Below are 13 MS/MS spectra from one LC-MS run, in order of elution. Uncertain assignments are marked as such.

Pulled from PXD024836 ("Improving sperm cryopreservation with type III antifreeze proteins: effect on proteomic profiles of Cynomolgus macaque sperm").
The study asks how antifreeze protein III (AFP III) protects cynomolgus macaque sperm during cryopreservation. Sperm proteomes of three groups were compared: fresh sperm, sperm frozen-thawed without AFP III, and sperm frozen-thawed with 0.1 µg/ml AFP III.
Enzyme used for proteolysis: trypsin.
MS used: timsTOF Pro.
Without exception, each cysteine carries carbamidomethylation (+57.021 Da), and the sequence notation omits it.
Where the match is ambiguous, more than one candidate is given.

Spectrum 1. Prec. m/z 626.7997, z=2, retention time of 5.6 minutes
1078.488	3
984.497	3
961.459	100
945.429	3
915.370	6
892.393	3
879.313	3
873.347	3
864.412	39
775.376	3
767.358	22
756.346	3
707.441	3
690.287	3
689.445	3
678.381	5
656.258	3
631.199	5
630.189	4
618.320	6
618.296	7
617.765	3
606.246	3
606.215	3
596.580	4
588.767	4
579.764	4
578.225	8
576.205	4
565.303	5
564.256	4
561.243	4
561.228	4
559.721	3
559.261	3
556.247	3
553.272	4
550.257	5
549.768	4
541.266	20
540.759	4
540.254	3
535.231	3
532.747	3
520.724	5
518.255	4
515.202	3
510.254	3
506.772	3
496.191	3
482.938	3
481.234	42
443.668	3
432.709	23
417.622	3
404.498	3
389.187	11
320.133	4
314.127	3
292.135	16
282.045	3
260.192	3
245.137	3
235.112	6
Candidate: PGHPPPEPGPDR [very strong]
Chemical formula: C55H81N17O17; Intensity explained: 61%
Identified fragments: y9 at 961.459, y9^2 at 481.234, y8 at 864.412, y8^2 at 432.709, y7 at 767.358, y5 at 541.266, b3 at 292.135, b4 at 389.187, p-17^2 at 618.296, PPPEP internal at 518.255, y10-18^2 at 540.759, y10^2 at 549.768, b11 at 1078.488

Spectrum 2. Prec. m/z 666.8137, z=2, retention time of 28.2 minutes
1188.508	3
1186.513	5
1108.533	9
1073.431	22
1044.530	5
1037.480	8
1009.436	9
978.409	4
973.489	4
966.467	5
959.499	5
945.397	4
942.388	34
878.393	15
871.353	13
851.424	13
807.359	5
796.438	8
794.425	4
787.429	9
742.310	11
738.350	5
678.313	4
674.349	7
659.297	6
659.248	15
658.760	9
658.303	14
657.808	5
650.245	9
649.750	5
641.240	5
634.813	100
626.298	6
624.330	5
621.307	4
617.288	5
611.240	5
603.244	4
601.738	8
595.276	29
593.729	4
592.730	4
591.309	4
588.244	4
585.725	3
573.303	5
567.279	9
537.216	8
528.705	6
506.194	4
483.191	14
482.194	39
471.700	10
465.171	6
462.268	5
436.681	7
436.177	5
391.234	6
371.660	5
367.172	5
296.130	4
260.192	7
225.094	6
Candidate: unidentified

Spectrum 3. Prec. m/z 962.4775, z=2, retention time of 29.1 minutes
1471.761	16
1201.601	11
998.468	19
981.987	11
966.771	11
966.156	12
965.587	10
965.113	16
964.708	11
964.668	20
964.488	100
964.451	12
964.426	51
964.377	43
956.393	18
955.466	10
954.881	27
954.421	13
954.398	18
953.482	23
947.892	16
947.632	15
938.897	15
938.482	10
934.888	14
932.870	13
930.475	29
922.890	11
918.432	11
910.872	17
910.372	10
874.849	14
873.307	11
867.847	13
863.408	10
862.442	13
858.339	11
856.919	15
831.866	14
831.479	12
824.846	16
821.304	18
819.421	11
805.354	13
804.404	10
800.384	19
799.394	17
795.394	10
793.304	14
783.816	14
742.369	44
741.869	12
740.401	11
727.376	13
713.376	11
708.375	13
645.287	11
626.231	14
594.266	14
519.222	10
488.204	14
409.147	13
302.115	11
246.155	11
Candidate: VNIN[Deamidated]GGAVSLGHPIGM[Oxidation]SGAR [weak]
Identified fragments: p-18^2 at 953.482, y10 at 998.468, y17^2 at 799.394, y6 at 594.266, b8-18 at 708.375, y16^2 at 741.869, y2 at 246.155, y8-64 at 740.401, y15^2 at 713.376, y8 at 804.404, b9-18 at 795.394

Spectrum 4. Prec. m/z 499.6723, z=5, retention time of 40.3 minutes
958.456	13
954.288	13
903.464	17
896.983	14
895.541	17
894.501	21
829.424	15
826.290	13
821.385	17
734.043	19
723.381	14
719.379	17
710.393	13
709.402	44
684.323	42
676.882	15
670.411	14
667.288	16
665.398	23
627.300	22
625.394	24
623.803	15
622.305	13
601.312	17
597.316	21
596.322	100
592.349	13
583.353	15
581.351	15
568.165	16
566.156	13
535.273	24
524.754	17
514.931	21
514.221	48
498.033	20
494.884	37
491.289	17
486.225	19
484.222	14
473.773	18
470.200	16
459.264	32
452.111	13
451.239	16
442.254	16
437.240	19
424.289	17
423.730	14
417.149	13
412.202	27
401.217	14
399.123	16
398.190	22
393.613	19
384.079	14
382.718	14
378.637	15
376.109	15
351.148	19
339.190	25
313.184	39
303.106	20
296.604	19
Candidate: QTTSNLGHLNKPS[Dehydrated]IQALIHGLNR [very weak]; or QT[Dehydrated]TSNLGHLNKPSIQALIHGLNR [very weak]; or QTT[Dehydrated]SNLGHLNKPSIQALIHGLNR [very weak]; or QTTS[Dehydrated]NLGHLNKPSIQALIHGLNR [very weak]
The doubt is over which residue is modified.
Identified fragments under the best match: y5 at 596.322, b5-18 at 514.221, y6 at 709.402, b7-18 at 684.323, y4 at 459.264, b6-18 at 627.300, b8-18 at 821.385, b10-18^2 at 524.754, PS[Dehydrated]IQAL internal at 592.349

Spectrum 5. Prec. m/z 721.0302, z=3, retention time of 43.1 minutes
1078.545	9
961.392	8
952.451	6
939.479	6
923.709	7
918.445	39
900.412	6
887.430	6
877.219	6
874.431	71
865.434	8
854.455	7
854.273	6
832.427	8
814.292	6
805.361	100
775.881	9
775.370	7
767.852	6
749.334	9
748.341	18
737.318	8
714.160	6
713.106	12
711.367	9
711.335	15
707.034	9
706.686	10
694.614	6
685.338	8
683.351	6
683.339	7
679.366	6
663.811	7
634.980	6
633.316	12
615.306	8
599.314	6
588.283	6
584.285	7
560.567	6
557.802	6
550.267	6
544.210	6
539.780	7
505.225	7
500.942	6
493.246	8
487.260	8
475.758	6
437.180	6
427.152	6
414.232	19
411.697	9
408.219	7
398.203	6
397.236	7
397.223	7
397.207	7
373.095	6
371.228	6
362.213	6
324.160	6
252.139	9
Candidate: ELK[Carbamyl]PTKPMQFLGDEETVR [very weak]; or [Carbamyl]-ELKPTKPMQFLGDEETVR [very weak]
The doubt is over which residue is modified.
Identified fragments under the best match: y7 at 805.361, y15^2 at 874.431, y8 at 918.445, b3 at 414.232, y6 at 748.341, y12^2 at 711.335, y5 at 633.316, y5-18 at 615.306, y15-18^2 at 865.434, b3-17 at 397.207, b9-18^2 at 539.780, y10-18^2 at 588.283, b8-18^2 at 475.758, PTKPMQ internal at 683.351

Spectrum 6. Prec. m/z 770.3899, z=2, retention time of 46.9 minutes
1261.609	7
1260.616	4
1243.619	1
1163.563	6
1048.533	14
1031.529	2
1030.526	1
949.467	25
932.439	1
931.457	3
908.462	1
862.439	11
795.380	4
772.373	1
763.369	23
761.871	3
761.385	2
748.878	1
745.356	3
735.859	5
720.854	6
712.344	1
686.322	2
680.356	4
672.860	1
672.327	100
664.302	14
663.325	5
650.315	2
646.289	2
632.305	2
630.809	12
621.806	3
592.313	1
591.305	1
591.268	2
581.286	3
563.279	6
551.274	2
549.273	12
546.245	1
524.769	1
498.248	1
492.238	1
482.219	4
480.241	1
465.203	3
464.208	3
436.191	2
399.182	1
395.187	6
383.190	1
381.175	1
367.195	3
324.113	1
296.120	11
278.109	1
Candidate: VPT[Dehydrated]PDVSVVDLTCR [strong]
Chemical formula: C66H110N18O22S; Intensity explained: 81%
Identified fragments: y12^2 at 672.327, y8 at 949.467, y6 at 763.369, y9 at 1048.533, y5 at 664.302, y11^2 at 630.809, y4 at 549.273, T[Dehydrated]PD internal at 296.120, y7 at 862.439, y13^2 at 720.854, y10 at 1163.563, T[Dehydrated]PDV internal at 395.187, y12-18^2 at 663.325, y11 at 1260.616, p-17^2 at 761.871, y6-18 at 745.356, y11-18^2 at 621.806, y8-18 at 931.457, p-18^2 at 761.385, y3 at 436.191, y5-18 at 646.289, y9-18 iso1 at 1031.529, y8-17 at 932.439, T[Dehydrated]PD-18 internal at 278.109, PDVSV internal at 498.248, y9-18 at 1030.526, PDVS internal at 399.182, y13-17^2 at 712.344, b5 at 492.238, y9^2 at 524.769, b6 at 591.305

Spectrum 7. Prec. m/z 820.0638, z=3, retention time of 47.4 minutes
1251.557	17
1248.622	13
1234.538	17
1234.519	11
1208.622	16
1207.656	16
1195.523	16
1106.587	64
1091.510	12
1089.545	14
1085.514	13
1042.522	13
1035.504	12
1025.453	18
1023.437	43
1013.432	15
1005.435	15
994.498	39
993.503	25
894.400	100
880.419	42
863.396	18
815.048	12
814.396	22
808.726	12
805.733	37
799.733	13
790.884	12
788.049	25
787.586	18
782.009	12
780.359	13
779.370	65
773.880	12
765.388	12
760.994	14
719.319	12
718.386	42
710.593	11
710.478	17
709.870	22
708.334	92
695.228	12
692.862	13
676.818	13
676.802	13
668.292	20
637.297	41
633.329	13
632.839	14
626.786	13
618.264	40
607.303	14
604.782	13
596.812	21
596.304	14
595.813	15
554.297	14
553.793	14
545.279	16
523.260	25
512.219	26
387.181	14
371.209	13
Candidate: QLFHPEQLITGK[Carbamyl]EDAANNYAR [strong]
Chemical formula: C107H164N32O35; Intensity explained: 60%
Identified fragments: y8 at 894.400, y6 at 708.334, y7 at 779.370, b9 at 1106.587, y9 at 1023.437, b7 at 880.419, b12^2 at 718.386, y5 at 637.297, y9^2 at 512.219, b8 at 993.503, y4 at 523.260, p-17^3 at 814.396, b12-17^2 at 709.870, y12-17^2 at 668.292, b7-17 at 863.396, y11 at 1251.557, y11-17 at 1234.538, b9-17^2 at 545.279, b10 at 1207.656, b10-17^2 at 595.813, y9-18 at 1005.435, b9^2 iso1 at 554.297, b9^2 at 553.793, b9-17 at 1089.545, b11^2 at 632.839, y12^2 at 676.818, b3-18 at 371.209, y18^2 at 1035.504, b13-18^2 at 773.880

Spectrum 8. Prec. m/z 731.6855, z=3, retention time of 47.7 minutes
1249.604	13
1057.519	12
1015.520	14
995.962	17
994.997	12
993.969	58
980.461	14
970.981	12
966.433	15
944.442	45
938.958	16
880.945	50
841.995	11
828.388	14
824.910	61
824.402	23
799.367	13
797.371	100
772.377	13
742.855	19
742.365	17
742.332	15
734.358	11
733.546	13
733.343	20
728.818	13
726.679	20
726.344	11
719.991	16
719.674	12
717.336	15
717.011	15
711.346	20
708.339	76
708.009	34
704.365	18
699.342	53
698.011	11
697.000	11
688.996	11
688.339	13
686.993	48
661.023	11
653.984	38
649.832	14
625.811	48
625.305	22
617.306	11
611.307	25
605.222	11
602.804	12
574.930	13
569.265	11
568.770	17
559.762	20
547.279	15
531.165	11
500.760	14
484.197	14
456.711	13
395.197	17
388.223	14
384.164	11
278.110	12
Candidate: AYT[Dehydrated]DLSRPYSLFSYNTQGK [very weak]; or AYTD[Dehydrated]LSRPYSLFSYNTQGK [very weak]
The doubt is over which residue is modified.
Identified fragments under the best match: y7 at 797.371, y18^3 iso1 at 708.339, y15^2 at 880.945, y8 at 944.442, y18^3 at 708.009, y14^2 at 824.402, b11^2 at 625.305, b13-18^2 at 733.343, b10-18^2 at 559.762, b13^2 at 742.365, b7^2 at 395.197, b10^2 at 568.770, y5 at 547.279, b11 at 1249.604, y13-17^2 at 772.377, y17-18^2 at 970.981, y9 at 1057.519

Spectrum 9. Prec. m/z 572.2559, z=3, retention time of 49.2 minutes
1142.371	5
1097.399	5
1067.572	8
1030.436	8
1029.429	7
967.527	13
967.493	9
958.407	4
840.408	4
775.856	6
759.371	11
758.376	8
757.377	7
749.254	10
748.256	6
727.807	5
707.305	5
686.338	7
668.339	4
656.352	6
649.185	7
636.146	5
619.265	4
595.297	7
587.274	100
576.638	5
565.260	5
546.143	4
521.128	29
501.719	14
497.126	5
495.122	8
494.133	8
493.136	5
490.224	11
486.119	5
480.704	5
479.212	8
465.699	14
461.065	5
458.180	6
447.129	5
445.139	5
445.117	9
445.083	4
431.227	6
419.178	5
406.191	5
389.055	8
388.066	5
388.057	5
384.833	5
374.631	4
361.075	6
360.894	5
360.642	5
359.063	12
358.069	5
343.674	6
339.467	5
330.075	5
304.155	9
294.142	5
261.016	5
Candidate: VSNAQSVTS[Phospho]ERETNI [very weak]; or VSNAQSVT[Phospho]SERETNI [very weak]; or VSNAQSVTSERET[Phospho]NI [very weak]
The doubt is over which residue is modified.
Identified fragments under the best match: b6 at 587.274, y14-98^2 at 759.371, y8 iso1 at 1030.436, y8 at 1029.429, b7 at 686.338, b7-18 at 668.339

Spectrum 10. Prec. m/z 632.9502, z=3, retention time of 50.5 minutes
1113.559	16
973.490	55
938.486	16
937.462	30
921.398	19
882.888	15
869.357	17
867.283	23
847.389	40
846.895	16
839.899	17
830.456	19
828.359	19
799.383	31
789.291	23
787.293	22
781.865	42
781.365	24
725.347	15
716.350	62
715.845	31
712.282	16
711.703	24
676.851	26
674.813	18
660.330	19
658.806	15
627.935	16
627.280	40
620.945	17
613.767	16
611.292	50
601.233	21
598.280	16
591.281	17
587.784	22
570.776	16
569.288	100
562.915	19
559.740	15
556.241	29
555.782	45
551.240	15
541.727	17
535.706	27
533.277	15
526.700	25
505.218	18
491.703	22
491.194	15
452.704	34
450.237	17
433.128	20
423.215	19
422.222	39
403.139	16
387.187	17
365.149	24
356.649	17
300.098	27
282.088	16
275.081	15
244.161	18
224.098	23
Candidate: GE[Dehydrated]MMDLQHGSLFFSTSK [very weak]
Identified fragments: y5 at 569.288, y6 at 716.350, y9 at 973.490, y11-17^2 at 611.292, y10^2 at 555.782, p-17^3 at 627.280, y4 at 422.222, y14^2 at 799.383, b3 at 300.098, b7 at 787.293, b3-18 at 282.088, y13-17^2 at 725.347, b9^2 at 491.194

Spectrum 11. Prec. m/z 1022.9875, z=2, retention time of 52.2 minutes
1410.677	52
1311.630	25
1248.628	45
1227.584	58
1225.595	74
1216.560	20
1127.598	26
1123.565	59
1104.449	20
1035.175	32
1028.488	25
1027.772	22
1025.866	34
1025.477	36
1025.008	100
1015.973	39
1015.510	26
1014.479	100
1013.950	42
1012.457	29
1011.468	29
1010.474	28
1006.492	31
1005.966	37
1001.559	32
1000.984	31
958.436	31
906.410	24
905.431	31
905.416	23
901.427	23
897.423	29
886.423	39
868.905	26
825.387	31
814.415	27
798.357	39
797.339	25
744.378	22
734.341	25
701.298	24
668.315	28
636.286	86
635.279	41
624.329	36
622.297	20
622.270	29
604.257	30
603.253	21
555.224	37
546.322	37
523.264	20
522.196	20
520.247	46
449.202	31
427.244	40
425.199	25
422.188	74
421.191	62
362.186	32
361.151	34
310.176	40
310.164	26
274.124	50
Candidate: ICFVDVSTLNVEDKDYK [very strong]
Chemical formula: C90H141N21O31S; Intensity explained: 29%
Identified fragments: p-17^2 at 1014.479, b3 at 421.191, y9 at 1123.565, y12 at 1410.677, b2 at 274.124, b4 at 520.247, b11 at 1248.628, b5 at 635.279, y2 at 310.176, y15^2 at 886.423, y8 at 1010.474, y5 at 668.315, y3 at 425.199, b6 at 734.341, y11 at 1311.630, CFVD internal at 522.196

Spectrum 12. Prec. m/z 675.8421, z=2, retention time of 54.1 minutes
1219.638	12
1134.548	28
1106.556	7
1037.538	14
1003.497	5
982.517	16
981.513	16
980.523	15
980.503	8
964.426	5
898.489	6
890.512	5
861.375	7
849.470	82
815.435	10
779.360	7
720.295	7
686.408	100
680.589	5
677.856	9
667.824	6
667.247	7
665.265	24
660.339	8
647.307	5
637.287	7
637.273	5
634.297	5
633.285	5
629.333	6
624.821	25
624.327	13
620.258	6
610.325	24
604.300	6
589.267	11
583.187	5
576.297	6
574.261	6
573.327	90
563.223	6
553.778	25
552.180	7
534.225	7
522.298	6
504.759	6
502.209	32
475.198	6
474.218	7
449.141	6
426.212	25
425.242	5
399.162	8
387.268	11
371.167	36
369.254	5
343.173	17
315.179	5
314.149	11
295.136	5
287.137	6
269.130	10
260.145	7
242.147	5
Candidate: MIS[Dehydrated]GMYLGEIVR [strong]
Chemical formula: C60H99N15O16S2; Intensity explained: 57%
Identified fragments: y6 at 686.408, y5 at 573.327, y7 at 849.470, b4 at 371.167, b5 at 502.209, y10^2 at 553.778, b6 at 665.265, y11^2 at 610.325, y8 at 980.523, y9 at 1037.538, y11 at 1219.638, y3 at 387.268, b3 at 314.149, a5 at 474.218, y10 at 1106.556, a6 at 637.273, y3-18 at 369.254, b9 at 964.426, y7^2 at 425.242

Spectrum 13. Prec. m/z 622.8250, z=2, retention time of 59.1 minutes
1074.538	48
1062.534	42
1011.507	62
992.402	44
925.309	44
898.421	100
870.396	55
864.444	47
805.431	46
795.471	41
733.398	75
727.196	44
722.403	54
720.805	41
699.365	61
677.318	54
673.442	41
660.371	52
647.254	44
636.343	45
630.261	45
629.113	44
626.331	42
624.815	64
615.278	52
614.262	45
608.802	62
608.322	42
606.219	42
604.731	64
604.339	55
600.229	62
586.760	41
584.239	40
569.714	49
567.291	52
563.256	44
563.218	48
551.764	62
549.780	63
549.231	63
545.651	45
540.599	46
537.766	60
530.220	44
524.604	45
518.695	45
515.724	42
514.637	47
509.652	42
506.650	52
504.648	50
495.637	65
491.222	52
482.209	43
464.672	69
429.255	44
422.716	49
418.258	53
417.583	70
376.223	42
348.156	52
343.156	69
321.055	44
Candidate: GID[Dehydrated]PFSLDALSK [very weak]
Identified fragments: b9 at 898.421, y7 at 733.398, b10 at 1011.507, y10^2 at 537.766, y4 at 418.258, y10 at 1074.538